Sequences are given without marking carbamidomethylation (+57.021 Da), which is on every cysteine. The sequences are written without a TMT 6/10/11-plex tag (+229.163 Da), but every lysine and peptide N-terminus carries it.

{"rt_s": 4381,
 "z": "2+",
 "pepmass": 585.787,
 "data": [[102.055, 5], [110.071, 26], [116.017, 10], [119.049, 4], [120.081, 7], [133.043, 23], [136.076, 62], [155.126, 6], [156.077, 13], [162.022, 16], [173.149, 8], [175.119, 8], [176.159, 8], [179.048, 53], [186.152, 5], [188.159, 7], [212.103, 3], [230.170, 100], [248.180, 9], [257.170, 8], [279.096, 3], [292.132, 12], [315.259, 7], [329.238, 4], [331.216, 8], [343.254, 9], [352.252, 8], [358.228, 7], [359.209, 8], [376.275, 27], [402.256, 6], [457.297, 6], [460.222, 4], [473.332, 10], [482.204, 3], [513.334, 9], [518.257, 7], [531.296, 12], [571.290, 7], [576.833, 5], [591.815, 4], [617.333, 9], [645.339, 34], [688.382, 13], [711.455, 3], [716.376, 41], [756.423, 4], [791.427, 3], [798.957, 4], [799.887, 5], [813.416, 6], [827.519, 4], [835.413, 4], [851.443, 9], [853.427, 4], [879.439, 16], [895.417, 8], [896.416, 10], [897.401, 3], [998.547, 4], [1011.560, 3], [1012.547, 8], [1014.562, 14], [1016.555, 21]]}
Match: TAENAYIC (99%)
Bond coverage: 7 of 7
From protein: Lipocalin/cytosolic fatty-acid binding domain-containing protein (LOC106781327, A0A9L0T441)
Protein's organism: Equus caballus
Peak labels:
mz,ion
179.048,y1
292.132,y2
331.216,b1
402.256,b2
531.296,b3
645.339,b4
716.376,b5
879.439,b6
688.382,a5
851.443,a6
102.055,imm(E)
133.043,imm(C(cam))
136.076,imm(Y)
230.170,cleaved tag

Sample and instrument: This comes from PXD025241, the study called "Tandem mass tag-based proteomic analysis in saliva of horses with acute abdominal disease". The sample material stems from Equus caballus. Recorded for this sample: material: saliva; mixed conditions: acute abdominal disease and healthy horses with pooled internal standard. The proteins had been digested by trypsin. Which instrument? Q Exactive Plus.